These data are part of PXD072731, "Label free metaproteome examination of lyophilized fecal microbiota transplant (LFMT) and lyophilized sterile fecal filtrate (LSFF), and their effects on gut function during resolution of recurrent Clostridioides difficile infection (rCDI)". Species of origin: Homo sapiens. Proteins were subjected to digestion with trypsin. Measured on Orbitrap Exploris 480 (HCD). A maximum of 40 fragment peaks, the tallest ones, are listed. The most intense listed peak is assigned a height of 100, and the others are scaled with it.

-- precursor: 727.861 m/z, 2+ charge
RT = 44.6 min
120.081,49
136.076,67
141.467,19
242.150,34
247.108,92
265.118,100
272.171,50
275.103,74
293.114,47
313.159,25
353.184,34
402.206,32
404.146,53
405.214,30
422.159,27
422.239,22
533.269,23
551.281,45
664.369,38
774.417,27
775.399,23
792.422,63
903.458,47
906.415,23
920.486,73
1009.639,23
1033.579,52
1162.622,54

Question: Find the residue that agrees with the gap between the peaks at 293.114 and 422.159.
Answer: Measured gap 129.045 versus residue mass 129.043: a match to glutamate (E).

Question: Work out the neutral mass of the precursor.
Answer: In daltons, 1453.707, from (m/z − 1.00728) × 2.

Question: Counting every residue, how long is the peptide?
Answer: Residues: 11.

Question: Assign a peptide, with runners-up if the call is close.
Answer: EYELQQLEQFK [99%]

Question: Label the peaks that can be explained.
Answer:
- 265.118: a2
- 275.103: b2-H2O
- 920.486: y7
- 136.076: Imm-Y
- 792.422: y6
- 1162.622: y9
- 404.146: b3-H2O
- 1033.579: y8
- 120.081: Imm-F
- 293.114: b2
- 903.458: y7-NH3
- 551.281: y4
- 664.369: y5
- 242.150: int. LQ
- 405.214: y3-NH3
- 774.417: y6-H2O
- 422.159: b3
- 533.269: y4-H2O
- 775.399: y6-NH3
- 422.239: y3

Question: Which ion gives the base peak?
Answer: Ion: a2. m/z: 265.118. Corresponds to the first 2 residues (EY), charge 1+, minus CO.

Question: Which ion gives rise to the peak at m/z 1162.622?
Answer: The peak at m/z 1162.622 is assigned to y9, which represents the last 9 residues (ELQQLEQFK), charge 1+.

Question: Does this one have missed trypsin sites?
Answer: There are none.